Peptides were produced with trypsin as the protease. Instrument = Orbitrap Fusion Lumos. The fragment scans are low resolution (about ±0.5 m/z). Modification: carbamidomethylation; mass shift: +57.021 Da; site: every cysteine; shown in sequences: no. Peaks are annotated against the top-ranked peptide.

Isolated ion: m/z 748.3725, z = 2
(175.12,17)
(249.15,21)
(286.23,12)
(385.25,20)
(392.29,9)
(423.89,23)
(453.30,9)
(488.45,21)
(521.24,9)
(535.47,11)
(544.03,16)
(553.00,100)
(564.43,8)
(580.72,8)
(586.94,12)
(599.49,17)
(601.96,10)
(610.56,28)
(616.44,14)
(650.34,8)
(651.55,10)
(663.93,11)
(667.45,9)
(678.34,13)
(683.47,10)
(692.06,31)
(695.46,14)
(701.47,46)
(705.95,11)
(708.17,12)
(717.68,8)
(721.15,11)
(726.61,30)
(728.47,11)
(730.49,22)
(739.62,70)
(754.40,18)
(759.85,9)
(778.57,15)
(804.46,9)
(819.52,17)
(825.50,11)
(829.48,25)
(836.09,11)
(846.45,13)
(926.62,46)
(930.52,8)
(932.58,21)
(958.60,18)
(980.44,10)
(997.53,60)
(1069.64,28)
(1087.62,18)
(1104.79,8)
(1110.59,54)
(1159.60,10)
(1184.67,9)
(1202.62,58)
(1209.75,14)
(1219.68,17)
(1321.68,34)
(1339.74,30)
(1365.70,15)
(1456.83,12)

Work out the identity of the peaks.
175.12 is y(1)+ | 616.44 is y(5)+ | 846.45 is y(7)+ | 423.89 is y(7)++ | 488.45 is y(8)++ | 1104.79 is y(9)+ | 553.00 is y(9)++ | 1219.68 is y(10)+ | 610.56 is y(10)++ | 692.06 is y(11)++ | 392.29 is b(3)+ | 521.24 is b(4)+ | 650.34 is b(5)+ | 1321.68 is b(11)+ | 385.25 is y(3)-NH3+ | 728.47 is y(6)-NH3+ | 829.48 is y(7)-NH3+ | 1087.62 is y(9)-NH3+ | 1365.70 is y(11)-NH3+ | 249.15 is a(2)+ | 739.62 is precursor-H2O++

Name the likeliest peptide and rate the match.
1. LYDEETETLARR (99%)

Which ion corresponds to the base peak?
The peak at m/z 553.00 is y(9)++: the last 9 residues (EETETLARR), charge 2+.

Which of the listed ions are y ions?
y1, y5, y7, y8, y9, y10 and y11.